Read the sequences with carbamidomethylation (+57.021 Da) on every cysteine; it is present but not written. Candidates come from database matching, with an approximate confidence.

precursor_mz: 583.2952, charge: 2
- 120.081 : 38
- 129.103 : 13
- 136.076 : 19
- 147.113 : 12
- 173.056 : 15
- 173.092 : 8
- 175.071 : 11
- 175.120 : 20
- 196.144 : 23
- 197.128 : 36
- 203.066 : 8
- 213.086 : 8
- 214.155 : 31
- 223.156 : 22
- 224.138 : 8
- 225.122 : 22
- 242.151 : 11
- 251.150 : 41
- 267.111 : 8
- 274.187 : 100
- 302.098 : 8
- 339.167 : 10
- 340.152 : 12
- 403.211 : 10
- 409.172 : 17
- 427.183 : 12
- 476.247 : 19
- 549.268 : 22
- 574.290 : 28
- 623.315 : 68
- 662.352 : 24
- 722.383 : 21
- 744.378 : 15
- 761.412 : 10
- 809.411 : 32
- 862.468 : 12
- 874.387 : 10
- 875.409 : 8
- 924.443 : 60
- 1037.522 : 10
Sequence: QLDSVFSDVR
Match confidence: 0.99
Modified residues: none | Theoretical neutral mass: 1164.5775 Da | Mass error: -1.4 ppm | Intensity explained: 62% | Source protein: Hydroxymethylpyrimidine/phosphomethylpyrimidine kinase (thiD, P76422) | Species: Escherichia coli | Observed mass: 1164.576 Da | Specificity: one end was not made by the enzyme | Order taken from the database: S7-D8
Assigned peaks: imm(F) = 120.081, internal DS-CO = 175.071, y1 = 175.120, internal DS = 203.066, a2 = 214.155, b2-H2O = 224.138, b2-NH3 = 225.122, b2 = 242.151, y2 = 274.187, b3-H2O = 339.167, b3-NH3 = 340.152, b4-NH3 = 427.183, y4 = 476.247, precursor-H2O^2+ = 574.290, y5 = 623.315, y6 = 722.383, y7 = 809.411, b8-H2O = 874.387, y8 = 924.443, y9 = 1037.522

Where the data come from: Species listed for the study: Escherichia coli and Saccharomyces cerevisiae. Sample details: material: recombinant Trx-Pol32 RBM (aa 248-264) fusion protein expressed in E. coli; treatment: in vitro kinase reaction with TAP-tagged Cdc5. Protease used: trypsin. Precursors were fragmented using HCD; instrument: Orbitrap Exploris 480.